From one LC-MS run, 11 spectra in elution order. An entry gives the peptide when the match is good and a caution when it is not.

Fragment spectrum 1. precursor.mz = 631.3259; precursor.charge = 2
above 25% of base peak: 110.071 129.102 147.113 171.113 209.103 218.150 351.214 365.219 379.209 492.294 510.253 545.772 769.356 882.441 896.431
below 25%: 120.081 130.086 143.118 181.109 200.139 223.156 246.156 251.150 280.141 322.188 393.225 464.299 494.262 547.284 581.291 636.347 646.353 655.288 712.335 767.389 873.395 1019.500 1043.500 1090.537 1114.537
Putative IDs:
1. VAAHLGSMEFAK via the M+1 peak - 99%
Explained peaks: 147.113 = y1, 218.150 = y2, 365.219 = y3, 494.262 = y4, 712.335 = y6, 769.356 = y7, 882.441 = y8, 1019.500 = y9, 510.253 = y9^2, 1090.537 = y10, 545.772 = y10^2, 581.291 = y11^2, 171.113 = b2, 379.209 = b4, 492.294 = b5, 636.347 = b7, 767.389 = b8, 896.431 = b9, 1043.500 = b10, 1114.537 = b11, 129.102 = y1-18, 130.086 = y1-17, 200.139 = y2-18, 143.118 = a2, 351.214 = a4, 464.299 = a5, 181.109 = internal AH-28, 209.103 = internal AH, 223.156 = internal HL-28, 251.150 = internal HL, 280.141 = internal AAH, 322.188 = internal AHL, 393.225 = internal AAHL, 110.071 = imm H, 120.081 = imm F

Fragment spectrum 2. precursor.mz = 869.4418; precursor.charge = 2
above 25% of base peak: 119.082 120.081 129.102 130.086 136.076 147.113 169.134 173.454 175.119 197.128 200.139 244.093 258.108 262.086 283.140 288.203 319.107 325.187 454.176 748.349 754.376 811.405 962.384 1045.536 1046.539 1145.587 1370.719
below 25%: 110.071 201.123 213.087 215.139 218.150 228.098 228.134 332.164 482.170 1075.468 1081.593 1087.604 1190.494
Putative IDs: unknown

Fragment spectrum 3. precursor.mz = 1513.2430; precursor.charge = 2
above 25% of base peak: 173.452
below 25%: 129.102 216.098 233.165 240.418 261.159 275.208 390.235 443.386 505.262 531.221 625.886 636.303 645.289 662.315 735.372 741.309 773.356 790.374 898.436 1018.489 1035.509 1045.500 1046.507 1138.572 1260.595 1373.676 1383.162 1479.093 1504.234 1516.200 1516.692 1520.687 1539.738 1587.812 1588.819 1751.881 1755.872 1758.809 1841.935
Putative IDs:
1. FIADNTQLDQQYTLLSQFYVMDDKK via the M+1 peak - 98%
Explained peaks: 275.208 = y2, 390.235 = y3, 505.262 = y4, 636.303 = y5, 735.372 = y6, 898.436 = y7, 1045.500 = y8, 1260.595 = y10, 1373.676 = y11, 1587.812 = y13, 261.159 = b2, 662.315 = b6, 790.374 = b7, 1018.489 = b9, 129.102 = y1-18, 645.289 = b6-17, 233.165 = a2, 1504.234 = precursor-17^2, 216.098 = internal NT, 1046.507 = y8+i, 1588.819 = y13+i

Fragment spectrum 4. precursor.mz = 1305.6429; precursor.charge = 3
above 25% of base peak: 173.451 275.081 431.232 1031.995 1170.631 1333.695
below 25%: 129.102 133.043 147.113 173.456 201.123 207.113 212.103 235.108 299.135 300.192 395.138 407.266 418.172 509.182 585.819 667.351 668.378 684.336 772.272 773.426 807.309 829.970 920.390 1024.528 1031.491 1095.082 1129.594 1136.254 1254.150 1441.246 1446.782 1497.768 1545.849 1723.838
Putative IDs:
1. SFC(cam)NPNSINSSSLM(ox)GDVTGTGLIVIYPYNKNFFIK via the M+1 peak - 90%
Explained peaks: 147.113 = y1, 407.266 = y3, 668.378 = y5, 1170.631 = y9, 585.819 = y9^2, 1333.695 = y10, 667.351 = y10^2, 1446.782 = y11, 1545.849 = y12, 773.426 = y12^2, 829.970 = y13^2, 1497.768 = y27^2, 235.108 = b2, 395.138 = b3, 509.182 = b4, 807.309 = b7, 920.390 = b8, 129.102 = y1-18, 207.113 = a2, 201.123 = internal SI, 212.103 = internal NP, 275.081 = internal C(cam)N, 299.135 = internal PNS, 133.043 = imm C(cam)

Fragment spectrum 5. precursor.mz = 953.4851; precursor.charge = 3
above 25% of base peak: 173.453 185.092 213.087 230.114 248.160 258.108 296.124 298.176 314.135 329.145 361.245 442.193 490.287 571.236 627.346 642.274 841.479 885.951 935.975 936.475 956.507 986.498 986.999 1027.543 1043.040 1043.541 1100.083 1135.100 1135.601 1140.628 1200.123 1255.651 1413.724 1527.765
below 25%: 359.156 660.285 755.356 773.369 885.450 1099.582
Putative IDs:
1. ETTQEALLTTLENGTDIADTIHEITK via the M+1 peak - 99%
Explained peaks: 248.160 = y2, 361.245 = y3, 490.287 = y4, 627.346 = y5, 841.479 = y7, 956.507 = y8, 1027.543 = y9, 1140.628 = y10, 1255.651 = y11, 1413.724 = y13, 1527.765 = y14, 885.450 = y16^2, 935.975 = y17^2, 986.498 = y18^2, 1043.040 = y19^2, 1099.582 = y20^2, 1135.100 = y21^2, 660.285 = b6, 773.369 = b7, 213.087 = b2-18, 314.135 = b3-18, 442.193 = b4-18, 571.236 = b5-18, 642.274 = b6-18, 755.356 = b7-18, 230.114 = internal TQ, 258.108 = internal QE, 329.145 = internal QEA, 359.156 = internal TQE, 885.951 = y16^2+i, 936.475 = y17^2+i, 986.999 = y18^2+i, 1043.541 = y19^2+i, 1100.083 = y20^2+i, 1135.601 = y21^2+i

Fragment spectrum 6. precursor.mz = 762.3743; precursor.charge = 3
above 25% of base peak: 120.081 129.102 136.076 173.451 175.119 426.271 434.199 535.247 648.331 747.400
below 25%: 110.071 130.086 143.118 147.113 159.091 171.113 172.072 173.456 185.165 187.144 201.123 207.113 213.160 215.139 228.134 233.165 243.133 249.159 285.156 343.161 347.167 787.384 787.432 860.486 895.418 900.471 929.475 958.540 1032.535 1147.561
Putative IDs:
1. LDNFLEYIEDGDLVITSGDR via the M+1 peak - 99%
Explained peaks: 175.119 = y1, 347.167 = y3, 434.199 = y4, 535.247 = y5, 648.331 = y6, 747.400 = y7, 860.486 = y8, 1032.535 = y10, 1147.561 = y11, 343.161 = b3, 895.418 = b7, 201.123 = a2, 185.165 = internal LV-28, 187.144 = internal IT-28, 213.160 = internal LV, 215.139 = internal IT, 243.133 = internal LE, 120.081 = imm F, 136.076 = imm Y

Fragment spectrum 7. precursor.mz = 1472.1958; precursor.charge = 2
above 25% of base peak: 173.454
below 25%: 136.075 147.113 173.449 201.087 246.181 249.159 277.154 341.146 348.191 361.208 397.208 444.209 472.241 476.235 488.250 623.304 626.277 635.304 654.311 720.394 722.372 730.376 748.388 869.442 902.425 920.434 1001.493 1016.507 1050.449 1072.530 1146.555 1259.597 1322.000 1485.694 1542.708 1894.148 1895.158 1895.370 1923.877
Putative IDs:
1. YLAETGLGDVAYFGPENEFFVFDDVK via the M+1 peak - 99%
Explained peaks: 147.113 = y1, 246.181 = y2, 361.208 = y3, 476.235 = y4, 623.304 = y5, 722.372 = y6, 869.442 = y7, 1016.507 = y8, 1259.597 = y10, 1485.694 = y12, 1542.708 = y13, 1923.877 = y16, 277.154 = b2, 348.191 = b3, 635.304 = b6, 748.388 = b7, 920.434 = b9, 730.376 = b7-18, 902.425 = b9-18, 1001.493 = b10-18, 1072.530 = b11-18, 249.159 = a2, 720.394 = a7, 201.087 = internal AE, 341.146 = internal PEN, 136.075 = imm Y

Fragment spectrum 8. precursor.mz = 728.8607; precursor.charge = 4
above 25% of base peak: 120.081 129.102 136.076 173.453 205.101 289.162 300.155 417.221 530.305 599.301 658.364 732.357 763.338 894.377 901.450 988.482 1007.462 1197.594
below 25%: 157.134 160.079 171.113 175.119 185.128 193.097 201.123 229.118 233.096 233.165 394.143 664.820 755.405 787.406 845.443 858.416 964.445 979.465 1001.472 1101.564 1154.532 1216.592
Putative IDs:
1. MTPDTALYALVGIGYEDLSNEQLQNR via the M+1 peak - 90%
Explained peaks: 175.119 = y1, 289.162 = y2, 417.221 = y3, 530.305 = y4, 658.364 = y5, 787.406 = y6, 901.450 = y7, 988.482 = y8, 1101.564 = y9, 1216.592 = y10, 233.096 = b2, 964.445 = b9, 205.101 = a2, 136.076 = imm Y

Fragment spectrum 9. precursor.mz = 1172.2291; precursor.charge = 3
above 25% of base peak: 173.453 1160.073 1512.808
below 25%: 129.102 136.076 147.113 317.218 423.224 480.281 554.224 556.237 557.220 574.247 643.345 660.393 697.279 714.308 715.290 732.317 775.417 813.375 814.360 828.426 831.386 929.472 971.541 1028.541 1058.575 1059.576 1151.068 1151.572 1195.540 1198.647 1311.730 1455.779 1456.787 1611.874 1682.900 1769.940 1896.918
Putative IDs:
1. YENFIGGEWVPPLN(deam)GEYFDNLSPVDGELLTK via the M+1 peak - 85%
Explained peaks: 147.113 = y1, 660.393 = y6, 775.417 = y7, 971.541 = y9, 1058.575 = y10, 1896.918 = y17, 1160.073 = y21^2, 554.224 = b4, 1195.540 = b10, 129.102 = y1-18, 1151.068 = y21-18^2, 423.224 = internal PPLN(deam), 136.076 = imm Y, 1059.576 = y10+i, 1151.572 = y21-18^2+i

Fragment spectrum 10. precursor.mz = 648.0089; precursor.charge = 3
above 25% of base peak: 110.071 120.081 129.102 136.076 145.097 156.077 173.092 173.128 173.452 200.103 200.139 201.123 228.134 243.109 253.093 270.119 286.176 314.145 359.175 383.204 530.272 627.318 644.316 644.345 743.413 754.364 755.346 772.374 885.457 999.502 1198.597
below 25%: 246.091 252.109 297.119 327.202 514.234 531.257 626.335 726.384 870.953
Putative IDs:
1. TALMNLVAQNIQNFLNH via the M+1 peak - 99%
Explained peaks: 156.077 = y1, 270.119 = y2, 383.204 = y3, 530.272 = y4, 644.316 = y5, 772.374 = y6, 885.457 = y7, 999.502 = y8, 1198.597 = y10, 173.092 = b2, 286.176 = b3, 531.257 = b5, 644.345 = b6, 743.413 = b7, 252.109 = y2-18, 253.093 = y2-17, 314.145 = y5-17^2, 755.346 = y6-17, 514.234 = b5-17, 626.335 = b6-18, 627.318 = b6-17, 726.384 = b7-17, 145.097 = a2, 200.103 = internal AQ, 200.139 = internal NL-28, 228.134 = internal NL, 243.109 = internal QN, 246.091 = internal MN, 327.202 = internal NLV, 359.175 = internal LMN, 110.071 = imm H, 120.081 = imm F

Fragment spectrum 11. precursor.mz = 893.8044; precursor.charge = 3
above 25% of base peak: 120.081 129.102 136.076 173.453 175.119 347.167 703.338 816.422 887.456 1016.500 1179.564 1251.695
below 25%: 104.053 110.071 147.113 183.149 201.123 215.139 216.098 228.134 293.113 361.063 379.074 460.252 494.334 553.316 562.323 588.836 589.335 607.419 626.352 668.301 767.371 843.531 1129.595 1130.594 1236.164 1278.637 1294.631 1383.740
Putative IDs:
1. VPIALIGDGSLSAGM(ox)VYEALNELGDR via the M+3 peak - 90%
Explained peaks: 175.119 = y1, 347.167 = y3, 460.252 = y4, 703.338 = y6, 816.422 = y7, 887.456 = y8, 1016.500 = y9, 1179.564 = y10, 1278.637 = y11, 494.334 = b5, 607.419 = b6, 1251.695 = b14, 201.123 = internal SL, 216.098 = internal SAG, 228.134 = internal LN, 293.113 = internal YE, 104.053 = imm M, 136.076 = imm Y

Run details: The study's record names Sulfurospirillum multivorans and Sulfurospirillum cavolei NBRC 109482. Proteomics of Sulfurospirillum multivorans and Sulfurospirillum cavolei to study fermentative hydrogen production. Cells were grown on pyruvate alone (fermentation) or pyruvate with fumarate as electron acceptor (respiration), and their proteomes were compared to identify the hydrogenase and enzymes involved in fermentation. The sample: material: cells; extract: crude extract, short SDS gel cleanup. Cleavage enzyme: trypsin. Setup: Orbitrap Fusion, HCD.